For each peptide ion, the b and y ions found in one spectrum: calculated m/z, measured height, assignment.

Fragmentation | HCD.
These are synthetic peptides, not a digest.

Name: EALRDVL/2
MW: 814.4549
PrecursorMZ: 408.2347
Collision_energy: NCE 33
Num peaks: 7
132.102 100 y1
201.087 8 b2
502.298 40 y4
585.299 52 b5
615.382 72 y5
684.367 20 b6
686.420 28 y6

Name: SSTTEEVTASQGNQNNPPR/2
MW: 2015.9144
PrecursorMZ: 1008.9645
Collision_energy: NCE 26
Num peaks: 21
272.172 11 y2
369.224 100 y3
483.267 13 y4
506.209 4 b5
597.310 5 y5
635.252 14 b6
725.369 4 y6
734.320 21 b7
835.368 11 b8
839.412 10 y7
896.433 40 y8
906.405 17 b9
993.437 4 b10
1024.492 23 y9
1111.524 69 y10
1121.496 4 b11
1178.517 3 b12
1182.561 30 y11
1283.609 48 y12
1382.677 16 y13
1648.704 10 b16

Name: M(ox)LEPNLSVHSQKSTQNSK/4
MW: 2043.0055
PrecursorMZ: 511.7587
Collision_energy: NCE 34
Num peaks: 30
147.113 30 y1
234.145 12 y2
261.127 48 b2
348.188 16 y3
382.195 18 y10(3+)
390.169 48 b3
444.229 10 y12(3+)
460.743 4 y8(2+)
476.246 13 y4
504.259 27 y9(2+)
552.288 75 y15(3+)
566.282 5 b15(3+)
572.789 76 y10(2+)
577.294 27 y5
595.303 12 y16(3+)
601.265 9 b5
604.297 5 b16(3+)
622.323 35 y11(2+)
664.326 40 y6
665.839 100 y12(2+)
714.349 9 b6
722.381 42 y13(2+)
779.403 53 y14(2+)
784.891 11 b14(2+)
792.421 16 y7
801.381 4 b7
827.929 19 y15(2+)
920.480 7 y8
1007.512 27 y9
1144.571 6 y10

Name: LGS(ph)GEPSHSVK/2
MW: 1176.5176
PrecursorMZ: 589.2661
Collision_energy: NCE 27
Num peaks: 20
147.113 10 y1
171.113 5 b2
246.181 4 y2
327.682 4 y6(2+)
333.213 9 y3
338.111 9 b3
420.714 2 y8(2+)
470.272 4 y4
504.213 14 y9(2+)
524.175 19 b5
532.724 10 y10(2+)
557.304 3 y5
654.357 100 y6
783.400 4 y7
840.421 14 y8
845.319 2 b8
932.351 1 b9
1007.419 3 y9
1031.419 3 b10
1064.441 4 y10

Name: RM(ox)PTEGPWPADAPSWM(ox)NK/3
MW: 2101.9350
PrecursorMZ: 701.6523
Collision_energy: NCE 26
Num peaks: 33
147.113 3 y1
261.156 3 y2
304.144 6 b2
344.658 6 b6(2+)
389.681 17 y6(2+)
393.184 14 b7(2+)
408.191 5 y3
425.200 2 y7(2+)
486.224 17 b8(2+)
502.244 3 b4
534.750 16 b9(2+)
566.758 95 y10(2+)
570.269 6 b10(2+)
594.270 4 y4
627.782 7 b11(2+)
631.287 11 b5
663.301 7 b12(2+)
681.302 6 y5
688.308 50 b6
708.324 2 y12(2+)
778.355 68 y6
785.361 3 b7
849.392 20 y7
900.406 6 y16(2+)
964.419 31 y8
971.440 100 b8
1035.456 19 y9
1068.493 9 b9
1132.509 52 y10
1139.530 1 b10
1254.557 2 b11
1318.589 2 y11
1325.594 4 b12

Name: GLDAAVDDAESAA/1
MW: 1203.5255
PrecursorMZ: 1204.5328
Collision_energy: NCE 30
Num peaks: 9
171.113 11 b2
286.140 43 b3
357.177 59 b4
428.214 100 b5
527.282 36 b6
642.309 13 b7
757.336 13 b8
828.373 21 b9
957.416 10 b10